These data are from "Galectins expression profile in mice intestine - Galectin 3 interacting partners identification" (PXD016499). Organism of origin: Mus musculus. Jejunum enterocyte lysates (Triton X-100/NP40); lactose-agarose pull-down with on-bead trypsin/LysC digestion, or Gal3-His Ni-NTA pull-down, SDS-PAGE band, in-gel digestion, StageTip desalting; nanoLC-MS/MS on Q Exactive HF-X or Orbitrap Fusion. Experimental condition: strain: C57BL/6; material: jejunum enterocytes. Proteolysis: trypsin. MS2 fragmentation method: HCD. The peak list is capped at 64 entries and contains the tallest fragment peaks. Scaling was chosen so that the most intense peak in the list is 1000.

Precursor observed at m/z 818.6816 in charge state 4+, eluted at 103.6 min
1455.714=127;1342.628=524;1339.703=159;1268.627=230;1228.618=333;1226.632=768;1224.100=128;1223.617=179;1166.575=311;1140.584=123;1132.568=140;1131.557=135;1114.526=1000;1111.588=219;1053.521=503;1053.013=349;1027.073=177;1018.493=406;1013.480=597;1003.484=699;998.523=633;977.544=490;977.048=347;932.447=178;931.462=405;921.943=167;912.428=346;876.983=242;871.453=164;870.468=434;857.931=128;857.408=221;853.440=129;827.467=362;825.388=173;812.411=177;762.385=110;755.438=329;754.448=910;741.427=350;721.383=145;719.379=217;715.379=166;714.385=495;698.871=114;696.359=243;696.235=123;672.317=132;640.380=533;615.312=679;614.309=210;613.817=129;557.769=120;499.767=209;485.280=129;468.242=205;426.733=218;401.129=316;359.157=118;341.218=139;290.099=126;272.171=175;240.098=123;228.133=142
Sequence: [Delta:H(2)C(2)]-LAEQFVLLNLVYETTDKHLSPDGQYVPR - 0.60
Observed mass: 3270.697 Da
Fragment annotation:
y2 272.17
y6 719.38
y8 931.46
y9 1018.49
y10 1131.56
y11 1268.63
y12(2+) 698.87
y16(2+) 921.94
y17(2+) 1003.48
y18(2+) 1053.01
y20(2+) 1166.58
y22(3+) 853.44
b4 468.24
b5 615.31
b6 714.39
b7 827.47
y10-17(2+) 557.77
b6-18 696.36
int(LLN) 341.22
y18(2+) 13C 1053.52
y10 13C 1132.57